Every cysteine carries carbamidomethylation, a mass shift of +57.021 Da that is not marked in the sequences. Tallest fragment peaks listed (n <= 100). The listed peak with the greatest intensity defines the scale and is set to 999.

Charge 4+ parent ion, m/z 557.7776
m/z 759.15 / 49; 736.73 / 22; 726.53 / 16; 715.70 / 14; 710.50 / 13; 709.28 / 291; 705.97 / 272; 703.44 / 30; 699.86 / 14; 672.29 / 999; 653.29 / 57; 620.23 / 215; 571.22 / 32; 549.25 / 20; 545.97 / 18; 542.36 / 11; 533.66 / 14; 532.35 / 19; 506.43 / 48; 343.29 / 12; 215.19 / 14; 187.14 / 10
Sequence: LTGVFGHPVSDRENSMTAGPR [strong]
Modifications: none; Theoretical neutral mass: 2227.0804 Da; Explained intensity: 72%; Backbone bonds with an ion: 4 of 20; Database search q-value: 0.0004; Residues whose order the peaks leave open: G3-V4, F5-H7, P8-R21
Labelled peaks: 759.15 = y14^2, 506.43 = y14^3, 620.23 = y17^3, 672.29 = y19^3, 705.97 = y20^3

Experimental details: The sample was prepared from Staphylococcus aureus subsp. aureus str. Newman. Protease used: trypsin. The experiment used CID for fragmentation. Fragment tolerance: 0.5 m/z.